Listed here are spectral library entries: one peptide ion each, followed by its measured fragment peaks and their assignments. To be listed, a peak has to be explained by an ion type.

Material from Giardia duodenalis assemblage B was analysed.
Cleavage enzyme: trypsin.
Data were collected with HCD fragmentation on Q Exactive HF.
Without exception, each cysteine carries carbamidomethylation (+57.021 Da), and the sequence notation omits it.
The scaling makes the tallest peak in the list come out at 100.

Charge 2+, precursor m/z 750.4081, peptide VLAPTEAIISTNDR
141.102 = 6 [int AP-CO]; 169.097 = 8 [int AP]; 171.113 = 16 [int PT-CO]; 175.119 = 40 [y1]; 181.097 = 8 [int PT-H2O];
185.165 = 60 [a2]; 199.108 = 25 [int PT]; 213.160 = 100 [b2]; 270.145 = 6 [int APT]; 284.196 = 18 [b3];
302.135 = 6 [int TEA]; 310.139 = 15 [int PTE-H2O]; 328.148 = 18 [int PTE]; 399.187 = 44 [int APTE]; 404.187 = 6 [y3];
505.237 = 16 [y4]; 512.271 = 24 [int PTEAI]; 592.268 = 70 [y5]; 608.812 = 40 [y11 2+]; 625.351 = 7 [int PTEAII];
644.335 = 12 [y12 2+]; 705.352 = 87 [y6]; 818.437 = 52 [y7]; 889.473 = 56 [y8]; 1018.513 = 42 [y9];
1119.565 = 33 [y10]; 1216.613 = 86 [y11]; 1287.646 = 34 [y12]
Match confidence: confident

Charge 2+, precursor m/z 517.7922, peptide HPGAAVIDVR
72.081 = 6 [imm(V)]; 86.097 = 22 [imm(L/I)]; 110.072 = 100 [imm(H)]; 112.087 = 2 [imm(R-NH3)]; 143.118 = 5 [int AV-CO];
155.081 = 5 [int PG]; 158.092 = 5 [y1-NH3]; 171.112 = 4 [int AV]; 175.118 = 15 [y1]; 226.118 = 6 [int PGA];
235.119 = 39 [b2]; 242.149 = 2 [int AAV]; 257.160 = 2 [y2-NH3]; 274.187 = 80 [y2]; 297.156 = 6 [int PGAA];
396.222 = 3 [int PGAAV]; 449.260 = 5 [y9 2+]; 502.298 = 3 [y4]; 672.402 = 4 [y6]; 743.378 = 20 [b8-H2O];
761.389 = 3 [b8]; 800.464 = 21 [y8]
Match confidence: confident